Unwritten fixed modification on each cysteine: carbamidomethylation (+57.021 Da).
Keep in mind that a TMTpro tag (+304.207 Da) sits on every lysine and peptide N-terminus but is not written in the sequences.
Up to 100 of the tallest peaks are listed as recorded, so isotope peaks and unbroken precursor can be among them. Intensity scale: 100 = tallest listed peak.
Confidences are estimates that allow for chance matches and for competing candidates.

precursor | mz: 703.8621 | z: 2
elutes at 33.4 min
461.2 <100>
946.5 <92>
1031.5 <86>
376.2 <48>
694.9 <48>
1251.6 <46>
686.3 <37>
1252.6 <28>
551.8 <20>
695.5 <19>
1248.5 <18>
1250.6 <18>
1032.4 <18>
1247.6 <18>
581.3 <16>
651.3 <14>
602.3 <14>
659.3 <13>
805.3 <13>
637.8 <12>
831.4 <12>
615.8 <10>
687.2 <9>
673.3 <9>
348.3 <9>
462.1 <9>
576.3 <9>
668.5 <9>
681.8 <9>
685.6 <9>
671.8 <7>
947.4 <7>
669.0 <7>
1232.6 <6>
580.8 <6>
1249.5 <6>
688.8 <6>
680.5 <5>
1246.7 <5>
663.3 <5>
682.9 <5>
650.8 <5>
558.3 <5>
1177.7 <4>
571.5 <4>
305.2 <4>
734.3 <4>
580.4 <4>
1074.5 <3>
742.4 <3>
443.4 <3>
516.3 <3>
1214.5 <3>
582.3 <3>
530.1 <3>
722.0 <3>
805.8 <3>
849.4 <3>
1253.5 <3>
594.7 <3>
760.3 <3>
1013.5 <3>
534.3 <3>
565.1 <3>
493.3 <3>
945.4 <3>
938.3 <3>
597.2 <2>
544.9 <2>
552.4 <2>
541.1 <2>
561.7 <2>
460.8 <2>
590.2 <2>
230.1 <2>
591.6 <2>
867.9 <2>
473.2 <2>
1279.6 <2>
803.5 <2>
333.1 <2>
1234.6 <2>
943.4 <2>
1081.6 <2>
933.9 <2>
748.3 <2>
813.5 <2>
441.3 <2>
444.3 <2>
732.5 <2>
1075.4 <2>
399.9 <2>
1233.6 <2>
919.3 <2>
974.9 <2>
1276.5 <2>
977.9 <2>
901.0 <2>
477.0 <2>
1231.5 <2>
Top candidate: APEASADGASAR (confident)
PTMs: only the fixed ones
Theoretical neutral mass: 1405.7122 Da
Error: -1.8 ppm
Backbone bonds with an ion: 9 of 11
Source protein: Putative drug exporters of the RND superfamily (KY5_3366c, A0A291QAA9)
Location: 63-74
Species: Streptomyces formicae
Residues the ladder does not order: G8-A9, S10-A11
Explained peaks:
461.2  y5
946.5  b7
1031.5  y11
376.2  b1
694.9  p-H2O++
1032.4  y11 13C
602.3  b3
805.3  y9
831.4  b6
673.3  b4
348.3  a1
462.1  y5 13C
576.3  y6
947.4  b7 13C
1232.6  b11
558.3  y6-H2O
734.3  y8
1074.5  b9
742.4  b5-H2O
516.3  y11++
1214.5  b11-H2O
760.3  b5
1013.5  y11-H2O
473.2  b2
333.1  y3
1075.4  b9 13C
1233.6  b11 13C

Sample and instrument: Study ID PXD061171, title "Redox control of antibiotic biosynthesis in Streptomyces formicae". Organism of origin: Streptomyces formicae. Sample conditions: material: whole-cell biomass; medium: SFM agar; time: 5 days growth. Cleaved with trypsin. Fragmentation by CID; spectra measured on Orbitrap Eclipse. Fragment tolerance: 0.5 m/z.